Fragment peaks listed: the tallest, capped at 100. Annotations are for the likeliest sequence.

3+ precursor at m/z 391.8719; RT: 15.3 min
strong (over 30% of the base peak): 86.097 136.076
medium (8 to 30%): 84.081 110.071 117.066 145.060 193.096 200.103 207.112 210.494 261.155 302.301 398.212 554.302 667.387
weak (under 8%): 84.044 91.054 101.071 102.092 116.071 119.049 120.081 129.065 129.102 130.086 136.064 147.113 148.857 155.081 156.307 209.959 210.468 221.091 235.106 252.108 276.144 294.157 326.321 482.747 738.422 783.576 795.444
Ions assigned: y1 +K (147.113), y2 +N (261.155), y3 +H (398.212), y5 +GV (554.302), y6 +L (667.387), y7 +A (738.422), y8 +G (795.444), b2 +SG (145.060), y1-H2O (129.102), y1-NH3 (130.086), a2 (117.066), int(AG-CO) (101.071), int(AG) (129.065), int(GY-CO) (193.096), int(AGA) (200.103), int(YA-CO) (207.112), int(GY) (221.091), int(YA) (235.106), int(HN) (252.108), int(GVH) (294.157), imm K-NH3 (84.081), imm L/I (86.097), imm H (110.071), imm Y (136.076)
Likeliest peptide: SGYAGALGVHNK
P(correct): 0.99
Alternative assignments: nothing close
Modifications: none; Elemental formula: C51H80N16O16; Error: +0.0 ppm; Share of listed intensity explained: 79%; Backbone bonds with an ion: 8 of 11; Peptide ends: one end was not made by the enzyme

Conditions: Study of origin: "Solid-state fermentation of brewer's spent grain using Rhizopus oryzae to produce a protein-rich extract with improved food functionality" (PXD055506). The study's record names Hordeum vulgare and Rhizopus arrhizus. The sample: treatment: solid-state fermentation with Rhizopus oryzae; material: brewer's spent grain. The sample was digested using trypsin. Instrument and fragmentation method: Q Exactive HF, HCD.